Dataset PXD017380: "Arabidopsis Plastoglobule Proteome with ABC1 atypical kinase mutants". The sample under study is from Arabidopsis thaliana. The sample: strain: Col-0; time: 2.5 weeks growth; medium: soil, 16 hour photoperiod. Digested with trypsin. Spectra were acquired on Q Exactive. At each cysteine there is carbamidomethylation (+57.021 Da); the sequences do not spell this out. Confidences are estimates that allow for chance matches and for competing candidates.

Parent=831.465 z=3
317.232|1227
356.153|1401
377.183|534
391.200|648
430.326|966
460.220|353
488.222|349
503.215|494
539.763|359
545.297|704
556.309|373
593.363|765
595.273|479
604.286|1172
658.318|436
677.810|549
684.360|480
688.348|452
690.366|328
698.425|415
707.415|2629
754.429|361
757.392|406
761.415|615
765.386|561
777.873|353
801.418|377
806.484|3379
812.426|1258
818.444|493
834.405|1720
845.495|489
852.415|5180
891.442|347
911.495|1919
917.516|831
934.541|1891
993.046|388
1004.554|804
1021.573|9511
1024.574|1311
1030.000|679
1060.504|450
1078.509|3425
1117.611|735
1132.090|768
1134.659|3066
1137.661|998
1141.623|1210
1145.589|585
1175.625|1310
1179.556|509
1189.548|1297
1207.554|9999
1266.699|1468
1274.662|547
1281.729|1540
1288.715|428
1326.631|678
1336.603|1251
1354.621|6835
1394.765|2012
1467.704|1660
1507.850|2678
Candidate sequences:
  PIPSIYNTVLQELIVQQHLMR (98%)
PTMs: none | Monoisotopic mass: 2491.3621 Da | Intensity explained: 17% | Bond coverage: 11 of 20 | From protein: Protein THYLAKOID FORMATION 1, chloroplastic (THF1, Q9SKT0) | Protein's organism: Arabidopsis thaliana | Observed mass: 2491.373 Da | Order taken from the database: P1-I2, P3-I5, Y6-V9, H18-R21
Assignments: 556.309 y4, 684.360 y5 +Q, 812.426 y6 +Q, 911.495 y7 +V, 1024.574 y8 +I, 1137.661 y9 +L, 1266.699 y10 +E, 1394.765 y11 +Q, 1507.850 y12 +L, 754.429 y12++, 993.046 y16++, 1141.623 y19++ +PSI, 761.415 y19+++, 845.495 y14-H2O++